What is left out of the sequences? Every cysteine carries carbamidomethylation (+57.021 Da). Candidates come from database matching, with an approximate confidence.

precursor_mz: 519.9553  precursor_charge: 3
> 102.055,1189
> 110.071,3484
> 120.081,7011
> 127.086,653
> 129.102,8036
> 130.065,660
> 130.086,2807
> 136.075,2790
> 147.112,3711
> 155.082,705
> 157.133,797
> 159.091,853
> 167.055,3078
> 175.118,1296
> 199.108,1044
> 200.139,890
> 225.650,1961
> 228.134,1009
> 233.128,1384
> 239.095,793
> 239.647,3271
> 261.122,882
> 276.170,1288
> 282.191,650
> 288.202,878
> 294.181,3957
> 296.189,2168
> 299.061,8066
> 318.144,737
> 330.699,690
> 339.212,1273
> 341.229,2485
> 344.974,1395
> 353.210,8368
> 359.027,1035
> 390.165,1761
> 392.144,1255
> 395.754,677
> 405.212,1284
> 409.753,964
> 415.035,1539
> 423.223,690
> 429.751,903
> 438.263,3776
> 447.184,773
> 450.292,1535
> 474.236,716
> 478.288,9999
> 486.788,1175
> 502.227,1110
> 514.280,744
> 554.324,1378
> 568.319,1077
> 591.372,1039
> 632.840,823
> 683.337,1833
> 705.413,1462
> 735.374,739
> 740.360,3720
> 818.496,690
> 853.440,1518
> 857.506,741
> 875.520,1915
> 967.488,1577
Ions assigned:
y1 +K	147.112
y2 +F	294.181
y3 +E	423.223
y5 +PY	683.337
y6 +G	740.360
y7 +L	853.440
y8 +N	967.488
b3 +RLA	341.229
b4 +H	478.288
b4(2+)	239.647
b5 +L	591.372
b5(2+)	296.189
b6 +N	705.413
b6(2+)	353.210
b7 +L	818.496
b7(2+)	409.753
b8 +G	875.520
b8(2+)	438.263
b9(2+) +P	486.788
b10(2+) +Y	568.319
b11(2+) +E	632.840
y1-H2O	129.102
y1-NH3	130.086
y2-H2O	276.170
y3-H2O	405.212
b2-NH3(2+)	127.086
b8-H2O	857.506
b8-NH3(2+)	429.751
a4	450.292
precursor-NH3(3+)	514.280
int GP	155.082
int LN-CO	200.139
int LN	228.134
int PY-CO	233.128
int PY	261.122
int GPY	318.144
int PYE	390.165
int GPYE	447.184
immonium E	102.055
immonium H	110.071
immonium F	120.081
immonium Y	136.075
First choice: RLAHLNLGPYEFK (prob. 99%)
Modifications: none | Calculated monoisotopic mass: 1556.8463 Da | Mass error: -1.5 ppm | Matched intensity: 75% | Cleavages seen: 10 of 12 | Species: Homo sapiens | Neutral mass: 1556.844 Da | Stretches of unproven order: R1-A3

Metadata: Species: Homo sapiens. Conditions of this sample: material: ejaculated spermatozoa. Enzymatic digestion was performed using trypsin. The method of fragmentation was HCD.